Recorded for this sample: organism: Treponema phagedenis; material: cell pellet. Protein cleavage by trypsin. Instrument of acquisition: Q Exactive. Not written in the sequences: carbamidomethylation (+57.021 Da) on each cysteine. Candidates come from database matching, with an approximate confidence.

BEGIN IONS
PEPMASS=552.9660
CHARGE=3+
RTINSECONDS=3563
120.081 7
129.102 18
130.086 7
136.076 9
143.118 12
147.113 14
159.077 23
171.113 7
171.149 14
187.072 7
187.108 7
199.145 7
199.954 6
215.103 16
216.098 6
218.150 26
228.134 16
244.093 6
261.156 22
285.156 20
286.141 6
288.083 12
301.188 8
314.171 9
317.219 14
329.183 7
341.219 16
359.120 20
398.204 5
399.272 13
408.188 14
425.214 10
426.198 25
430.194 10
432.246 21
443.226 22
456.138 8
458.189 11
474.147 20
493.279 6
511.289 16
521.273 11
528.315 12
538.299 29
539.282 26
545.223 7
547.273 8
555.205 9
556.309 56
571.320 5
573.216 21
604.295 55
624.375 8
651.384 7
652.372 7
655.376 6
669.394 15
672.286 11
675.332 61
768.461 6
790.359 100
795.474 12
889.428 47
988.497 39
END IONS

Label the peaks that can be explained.
y1 at 147.113; y2 at 218.150; y3 at 317.219; y4 at 432.246; y5 at 547.273; y6 at 604.295; y7 at 675.332; y8 at 790.359; y9 at 889.428; y10 at 988.497; b2 at 159.077; b3 at 216.098; b4 at 329.183; b5 at 443.226; b6 at 556.309; b7 at 669.394; b8 at 768.461; y1-H2O at 129.102; y1-NH3 at 130.086; b5-H2O at 425.214; b5-NH3 at 426.198; b6-H2O at 538.299; b6-NH3 at 539.282; b7-H2O at 651.384; b7-NH3 at 652.372; a4 at 301.188; a6 at 528.315; int. GI-CO at 143.118; int. GI at 171.113; int. VV-CO at 171.149; int. DA at 187.072; int. VD-CO at 187.108; int. VV at 199.145; int. VD at 215.103; int. IN at 228.134; int. DAG at 244.093; int. GIN at 285.156; int. VDA at 286.141; int. GDD at 288.083; int. VVD at 314.171; int. INL at 341.219; int. DAGD at 359.120

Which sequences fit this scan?
SAGINLIVVDAGDDVAK [very strong, 99%]

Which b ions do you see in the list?
b2, b3, b4, b5, b6, b7 and b8.

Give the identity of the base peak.
m/z: 790.359 | Ion: y8 | Description: the last 8 residues (DAGDDVAK), charge 1+

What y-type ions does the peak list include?
y1, y2, y3, y4, y5, y6, y7, y8, y9 and y10.

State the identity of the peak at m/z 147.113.
The peak at m/z 147.113 comes from y1, that is, the last residue (K), charge 1+.